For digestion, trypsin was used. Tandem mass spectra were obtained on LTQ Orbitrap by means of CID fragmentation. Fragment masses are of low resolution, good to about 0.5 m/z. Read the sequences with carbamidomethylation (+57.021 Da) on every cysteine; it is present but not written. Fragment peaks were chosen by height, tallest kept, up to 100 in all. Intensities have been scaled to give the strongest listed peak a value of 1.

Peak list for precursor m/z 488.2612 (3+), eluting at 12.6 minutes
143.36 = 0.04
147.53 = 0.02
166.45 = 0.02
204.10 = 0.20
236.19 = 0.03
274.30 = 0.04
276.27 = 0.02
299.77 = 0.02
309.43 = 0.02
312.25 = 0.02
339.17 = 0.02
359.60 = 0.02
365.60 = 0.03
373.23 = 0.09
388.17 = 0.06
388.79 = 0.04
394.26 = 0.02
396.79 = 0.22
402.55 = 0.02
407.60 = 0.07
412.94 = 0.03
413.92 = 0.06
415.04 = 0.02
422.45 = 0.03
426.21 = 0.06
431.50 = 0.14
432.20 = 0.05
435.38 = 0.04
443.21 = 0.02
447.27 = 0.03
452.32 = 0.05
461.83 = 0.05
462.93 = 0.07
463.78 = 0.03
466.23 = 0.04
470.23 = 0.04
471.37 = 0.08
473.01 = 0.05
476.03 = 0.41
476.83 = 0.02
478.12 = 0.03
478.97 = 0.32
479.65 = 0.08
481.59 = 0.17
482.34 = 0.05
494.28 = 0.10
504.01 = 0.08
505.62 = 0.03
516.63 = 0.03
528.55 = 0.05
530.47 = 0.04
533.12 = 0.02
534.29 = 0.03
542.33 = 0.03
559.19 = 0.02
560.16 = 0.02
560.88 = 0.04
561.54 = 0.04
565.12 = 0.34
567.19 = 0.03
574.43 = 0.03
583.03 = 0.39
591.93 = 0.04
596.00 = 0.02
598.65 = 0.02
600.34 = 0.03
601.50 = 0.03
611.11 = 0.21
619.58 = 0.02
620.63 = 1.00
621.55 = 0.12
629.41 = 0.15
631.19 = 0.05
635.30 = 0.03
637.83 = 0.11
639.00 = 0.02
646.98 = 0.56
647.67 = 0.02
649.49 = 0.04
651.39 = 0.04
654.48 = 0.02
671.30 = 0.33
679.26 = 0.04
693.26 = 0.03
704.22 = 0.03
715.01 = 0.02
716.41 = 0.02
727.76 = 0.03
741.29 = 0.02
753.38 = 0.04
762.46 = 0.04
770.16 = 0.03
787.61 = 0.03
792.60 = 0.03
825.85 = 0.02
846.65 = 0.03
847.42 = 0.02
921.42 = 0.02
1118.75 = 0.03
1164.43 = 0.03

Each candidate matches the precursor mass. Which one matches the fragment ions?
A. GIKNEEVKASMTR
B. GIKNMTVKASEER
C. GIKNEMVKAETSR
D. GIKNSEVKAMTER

Answer: A

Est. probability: 0.99
Fragment ions:
m/z 204.10: y3++
m/z 276.27: y2+
m/z 396.79: y7++ or b11+++
m/z 431.50: y11+++
m/z 494.28: y4+
m/z 542.33: b5+
m/z 565.12: y5+
m/z 583.03: y10++
m/z 637.83: y11-H2O++
m/z 646.98: y11++
m/z 671.30: b6+
m/z 921.42: y8+